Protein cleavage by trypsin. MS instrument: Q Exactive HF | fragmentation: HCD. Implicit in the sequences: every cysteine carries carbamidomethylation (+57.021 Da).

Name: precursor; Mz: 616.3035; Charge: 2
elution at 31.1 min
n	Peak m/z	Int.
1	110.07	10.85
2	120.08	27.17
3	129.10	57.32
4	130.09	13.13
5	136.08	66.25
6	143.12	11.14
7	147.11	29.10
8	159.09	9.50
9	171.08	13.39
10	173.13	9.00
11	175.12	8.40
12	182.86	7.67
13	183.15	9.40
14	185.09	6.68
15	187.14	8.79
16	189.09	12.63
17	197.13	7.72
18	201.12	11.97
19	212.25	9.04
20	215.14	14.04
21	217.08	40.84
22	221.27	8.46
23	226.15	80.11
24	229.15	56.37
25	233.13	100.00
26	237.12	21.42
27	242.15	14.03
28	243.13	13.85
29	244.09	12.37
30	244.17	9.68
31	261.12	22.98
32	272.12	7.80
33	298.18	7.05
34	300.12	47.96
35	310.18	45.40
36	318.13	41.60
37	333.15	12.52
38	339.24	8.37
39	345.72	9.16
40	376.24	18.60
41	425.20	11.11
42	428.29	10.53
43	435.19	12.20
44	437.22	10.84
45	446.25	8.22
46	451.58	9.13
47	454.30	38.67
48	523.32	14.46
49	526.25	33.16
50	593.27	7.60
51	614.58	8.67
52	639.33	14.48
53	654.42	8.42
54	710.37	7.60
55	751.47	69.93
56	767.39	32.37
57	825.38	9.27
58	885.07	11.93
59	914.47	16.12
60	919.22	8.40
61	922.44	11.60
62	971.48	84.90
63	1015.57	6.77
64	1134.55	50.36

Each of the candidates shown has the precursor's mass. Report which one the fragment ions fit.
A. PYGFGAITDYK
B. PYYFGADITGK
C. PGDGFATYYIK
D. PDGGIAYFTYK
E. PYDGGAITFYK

A fits best. Matched b and y ion counts: 13 for A, 4 for B, 2 for C, 4 for D and 6 for E.

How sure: very high
What each peak is:
m/z 233.13: a(2)
m/z 971.48: y(9)
m/z 136.08: imm(Y)
m/z 129.10: y(1)-H2O
m/z 1134.55: y(10)
m/z 310.18: y(2)
m/z 217.08: int(TD)
m/z 526.25: y(4)
m/z 767.39: y(7)
m/z 147.11: y(1)
m/z 120.08: imm(F)
m/z 261.12: b(2)
m/z 914.47: y(8)
m/z 639.33: y(5)
m/z 215.14: int(IT)
m/z 242.15: int(GAI)
m/z 130.09: y(1)-NH3
m/z 189.09: int(TD-CO)
m/z 333.15: int(GFGA)
m/z 922.44: b(9)
m/z 425.20: y(3)
m/z 187.14: int(IT-CO)
m/z 197.13: int(IT-H2O)
m/z 593.27: b(6)
m/z 710.37: y(6)